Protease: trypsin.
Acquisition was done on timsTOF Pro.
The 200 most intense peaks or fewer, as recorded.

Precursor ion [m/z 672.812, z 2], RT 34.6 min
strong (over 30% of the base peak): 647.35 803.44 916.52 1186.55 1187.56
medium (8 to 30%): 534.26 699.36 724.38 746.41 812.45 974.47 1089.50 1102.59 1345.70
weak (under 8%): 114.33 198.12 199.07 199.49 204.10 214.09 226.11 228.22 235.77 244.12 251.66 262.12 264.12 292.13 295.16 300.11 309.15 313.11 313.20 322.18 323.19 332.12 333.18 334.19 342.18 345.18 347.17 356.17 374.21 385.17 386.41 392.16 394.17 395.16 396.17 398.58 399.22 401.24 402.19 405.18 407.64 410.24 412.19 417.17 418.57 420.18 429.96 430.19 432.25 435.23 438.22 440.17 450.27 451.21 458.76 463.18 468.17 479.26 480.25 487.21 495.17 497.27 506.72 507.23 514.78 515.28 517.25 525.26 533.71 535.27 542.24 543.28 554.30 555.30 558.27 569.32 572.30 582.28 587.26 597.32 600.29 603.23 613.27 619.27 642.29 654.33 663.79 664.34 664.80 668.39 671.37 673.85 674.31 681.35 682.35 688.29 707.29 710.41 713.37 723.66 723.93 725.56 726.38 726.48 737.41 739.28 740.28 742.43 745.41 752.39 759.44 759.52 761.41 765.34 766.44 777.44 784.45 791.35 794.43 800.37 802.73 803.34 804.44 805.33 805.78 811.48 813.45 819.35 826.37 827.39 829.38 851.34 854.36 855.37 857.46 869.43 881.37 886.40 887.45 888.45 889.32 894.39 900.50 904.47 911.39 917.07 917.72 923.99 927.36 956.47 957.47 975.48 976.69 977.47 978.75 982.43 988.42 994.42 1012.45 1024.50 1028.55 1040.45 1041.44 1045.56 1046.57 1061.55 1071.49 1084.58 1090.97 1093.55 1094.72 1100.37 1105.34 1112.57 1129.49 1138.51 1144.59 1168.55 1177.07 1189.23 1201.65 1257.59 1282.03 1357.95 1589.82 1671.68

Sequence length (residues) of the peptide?
Length: 11 residues.

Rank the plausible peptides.
SAPDSYPFFWK
Conf.: 0.99
Close rivals: none in contention

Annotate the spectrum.
724.38 → y(5)+
887.45 → y(6)+
974.47 → y(7)+
1089.50 → y(8)+
1186.55 → y(9)+
1257.59 → y(10)+
956.47 → y(7)-H2O+
1071.49 → y(8)-H2O+
1168.55 → y(9)-H2O+
603.23 → b(6)-H2O+
994.42 → b(9)-H2O+
300.11 → internal PDS
463.18 → internal PDSY
888.45 → y(6)+ isotope
957.47 → y(7)-H2O+ isotope
975.48 → y(7)+ isotope
Apparently also in the isolation window: GSVGELGVLPDFR (2+, m/z 673.35): y(2)+ 322.18, y(4)+ 534.26, b(6)+ 543.28, b(7)+ 600.29, y(5)+ 647.35, b(8)+ 699.36, y(6)+ 746.41, y(7)+ 803.44, b(9)+ 812.45, y(8)+ 916.52, y(9)+ 1045.56, y(10)+ 1102.59, y(11)+ 1201.65